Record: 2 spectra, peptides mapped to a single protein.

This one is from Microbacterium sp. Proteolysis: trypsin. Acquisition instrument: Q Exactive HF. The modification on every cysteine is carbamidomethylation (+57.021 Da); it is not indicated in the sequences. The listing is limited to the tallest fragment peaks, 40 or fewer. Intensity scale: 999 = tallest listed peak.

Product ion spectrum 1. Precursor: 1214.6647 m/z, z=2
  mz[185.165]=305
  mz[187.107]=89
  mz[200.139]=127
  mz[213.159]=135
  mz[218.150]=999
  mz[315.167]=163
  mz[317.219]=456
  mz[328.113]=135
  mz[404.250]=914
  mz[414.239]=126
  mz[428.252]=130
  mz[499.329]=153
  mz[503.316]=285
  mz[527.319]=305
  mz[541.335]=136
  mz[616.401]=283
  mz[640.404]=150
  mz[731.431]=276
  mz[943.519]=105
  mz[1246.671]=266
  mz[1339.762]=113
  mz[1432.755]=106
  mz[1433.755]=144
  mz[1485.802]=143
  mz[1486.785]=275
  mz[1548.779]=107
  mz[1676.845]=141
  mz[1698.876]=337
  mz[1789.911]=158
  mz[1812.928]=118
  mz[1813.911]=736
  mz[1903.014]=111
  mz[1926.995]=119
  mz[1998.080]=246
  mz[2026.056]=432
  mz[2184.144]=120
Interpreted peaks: 218.150: y2 +AK | 317.219: y3 +V | 404.250: y4 +S | 503.316: y5 +V | 616.401: y6 +I | 731.431: y7 +D | 943.519: y9 +PD | 1246.671: y11 +RF | 1432.755: y13 +AD | 213.159: b2 +LV | 414.239: b5 +SGG | 527.319: b6 +L | 640.404: b7 +L | 1485.802: b14 | 1812.928: b17 +PDD | 200.139: y2-H2O | 1998.080: y18-NH3 | 185.165: a2 | 187.107: int VS | 315.167: int SGGL | 328.113: int PDD | 1433.755: y13 iso1
Candidate: LVSGGLLLQDADRFPDDIVSVAK [very likely]

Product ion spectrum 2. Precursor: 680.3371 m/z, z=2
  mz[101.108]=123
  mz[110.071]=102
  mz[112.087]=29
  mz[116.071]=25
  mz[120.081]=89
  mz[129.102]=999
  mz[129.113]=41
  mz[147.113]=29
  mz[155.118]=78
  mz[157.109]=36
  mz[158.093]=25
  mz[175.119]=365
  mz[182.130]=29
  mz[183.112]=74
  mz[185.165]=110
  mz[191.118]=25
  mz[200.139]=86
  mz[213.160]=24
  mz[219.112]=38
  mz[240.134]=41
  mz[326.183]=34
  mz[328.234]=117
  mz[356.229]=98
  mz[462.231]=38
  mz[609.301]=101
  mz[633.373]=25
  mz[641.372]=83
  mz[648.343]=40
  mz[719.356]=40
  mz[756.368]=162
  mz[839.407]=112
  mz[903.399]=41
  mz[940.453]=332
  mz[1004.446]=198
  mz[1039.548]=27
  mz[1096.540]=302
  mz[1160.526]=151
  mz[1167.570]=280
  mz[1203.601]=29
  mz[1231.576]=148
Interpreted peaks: 175.119: y1 +R | 462.231: y4 +TGE | 609.301: y5 +F | 756.368: y6 +F | 903.399: y7 +M(ox) | 1004.446: y8 +T | 1231.576: y11 +AGV | 200.139: b2 +KA | 356.229: b4 +GV | 157.109: y1-H2O | 158.093: y1-NH3 | 839.407: y7-CH4SO | 940.453: y8-CH4SO | 1096.540: y10-CH4SO | 1167.570: y11-CH4SO | 182.130: b2-H2O | 183.112: b2-NH3 | 240.134: b3-NH3 | 101.108: a1 | 328.234: a4 | 648.343: p-CH4SO++ | 112.087: imm R-NH3 | 120.081: imm F | 129.113: imm R
Candidate: KAGVTM(ox)FFTGER [near certain]

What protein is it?
Bifunctional phosphoribosylaminoimidazolecarboxamide formyltransferase/IMP cyclohydrolase (purH, A0ACD4B8Z2, Microbacterium maritypicum).

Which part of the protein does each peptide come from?
LVSGGLLLQDADRFPDDIVSVAK (386-408), KAGVTMFFTGER (520-531).

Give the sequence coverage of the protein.
Residue count: 35 covered of 535 total (7%).